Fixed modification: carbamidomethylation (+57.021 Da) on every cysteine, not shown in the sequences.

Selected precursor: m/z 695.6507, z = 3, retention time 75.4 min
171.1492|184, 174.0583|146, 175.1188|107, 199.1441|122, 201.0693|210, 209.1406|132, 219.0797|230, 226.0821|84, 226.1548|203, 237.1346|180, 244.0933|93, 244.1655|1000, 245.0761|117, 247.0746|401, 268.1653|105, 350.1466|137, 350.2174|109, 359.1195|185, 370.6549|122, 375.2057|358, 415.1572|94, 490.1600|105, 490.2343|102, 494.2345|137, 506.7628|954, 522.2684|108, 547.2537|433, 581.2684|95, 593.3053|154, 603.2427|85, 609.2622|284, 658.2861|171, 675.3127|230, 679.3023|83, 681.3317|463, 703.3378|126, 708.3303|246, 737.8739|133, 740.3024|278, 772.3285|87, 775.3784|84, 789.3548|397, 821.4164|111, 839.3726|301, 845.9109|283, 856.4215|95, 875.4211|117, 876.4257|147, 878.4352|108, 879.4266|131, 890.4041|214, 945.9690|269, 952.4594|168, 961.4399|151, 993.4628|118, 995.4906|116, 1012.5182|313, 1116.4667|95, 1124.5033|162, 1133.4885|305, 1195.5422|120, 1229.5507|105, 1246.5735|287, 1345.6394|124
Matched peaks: 244.1655 = y2; 547.2537 = y5; 247.0746 = b2; 789.3548 = y7; 375.2057 = y3; 1133.4885 = y11; 839.3726 = b7; 1246.5735 = y12; 740.3024 = b6; 675.3127 = y6; 219.0797 = a2; 890.4041 = y8; 226.1548 = y2-H2O; 359.1195 = int(DEN); 237.1346 = int(HV); 658.2861 = y6-NH3; 952.4594 = b8; 1124.5033 = b10; 961.4399 = y9; 494.2345 = int(ENIH); 209.1406 = int(HV-CO); 1345.6394 = y13; 370.6549 = b6++; 1195.5422 = b11; 245.0761 = int(DE); 350.2174 = int(IHV); 1229.5507 = y12-NH3; 490.1600 = b4; 490.2343 = y4; 1116.4667 = y11-NH3; 415.1572 = int(NQGD); 244.0933 = int(EN); 772.3285 = y7-NH3; 603.2427 = b5; 226.0821 = int(EN-H2O)
Peptide matches:
1. MDENIHVLGDATNQGDMPK - 0.99
Modifications: none; Mass error: -0.0 ppm; Intensity explained: 57%; Bond coverage: 14 of 18; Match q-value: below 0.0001; Protein: Sulfur oxidation F protein (soxF, Q5LUQ2); Location: 308-326; Order not shown by the fragments: M1-D2, E3-N4, G9-D10, P18-K19

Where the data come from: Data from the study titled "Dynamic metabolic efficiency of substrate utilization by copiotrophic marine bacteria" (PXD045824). Species listed for the study: Alteromonas macleodii and Ruegeria pomeroyi DSS-3. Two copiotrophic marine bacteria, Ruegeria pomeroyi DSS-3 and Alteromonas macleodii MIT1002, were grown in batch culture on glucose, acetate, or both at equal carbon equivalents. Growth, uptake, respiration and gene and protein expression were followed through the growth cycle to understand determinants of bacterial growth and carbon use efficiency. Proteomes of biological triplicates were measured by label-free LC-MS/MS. Recorded for this sample: strain: DSS-3; material: cells; medium: glucose + acetate. The proteins were cleaved with trypsin. The data come from Orbitrap Fusion.